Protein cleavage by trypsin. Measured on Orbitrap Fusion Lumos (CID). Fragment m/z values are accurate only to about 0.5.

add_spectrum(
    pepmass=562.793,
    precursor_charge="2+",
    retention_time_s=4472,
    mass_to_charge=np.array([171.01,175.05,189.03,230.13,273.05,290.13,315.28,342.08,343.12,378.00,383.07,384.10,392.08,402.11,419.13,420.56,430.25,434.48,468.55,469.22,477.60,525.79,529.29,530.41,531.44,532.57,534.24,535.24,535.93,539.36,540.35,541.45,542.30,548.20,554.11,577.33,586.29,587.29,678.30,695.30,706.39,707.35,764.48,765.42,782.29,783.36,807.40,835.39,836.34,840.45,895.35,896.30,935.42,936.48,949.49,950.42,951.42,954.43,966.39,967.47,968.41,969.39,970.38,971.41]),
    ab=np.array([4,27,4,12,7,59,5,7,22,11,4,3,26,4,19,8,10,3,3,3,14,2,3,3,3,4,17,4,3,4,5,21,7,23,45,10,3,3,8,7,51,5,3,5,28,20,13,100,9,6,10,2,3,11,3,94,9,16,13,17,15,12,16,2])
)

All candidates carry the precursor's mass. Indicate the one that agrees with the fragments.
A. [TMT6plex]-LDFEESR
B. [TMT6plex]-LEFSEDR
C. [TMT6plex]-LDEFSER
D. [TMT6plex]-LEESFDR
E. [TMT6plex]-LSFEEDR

E, namely [TMT6plex]-LSFEEDR. How many b and y ions match? 5 for A, 9 for B, 6 for C, 7 for D and 13 for E.

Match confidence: high, 99%
Fragment annotation: 175.05: y(1), 273.05: y(2)-NH3, 290.13: y(2), 315.28: a(1), 343.12: b(1), 392.08: y(6)²⁺, 419.13: y(3), 430.25: b(2), 548.20: y(4), 554.11: precursor-H2O²⁺, 577.33: b(3), 695.30: y(5), 706.39: b(4), 707.35: b(4) isotope, 782.29: y(6), 807.40: a(5), 835.39: b(5), 836.34: b(5) isotope, 950.42: b(6), 951.42: b(6) isotope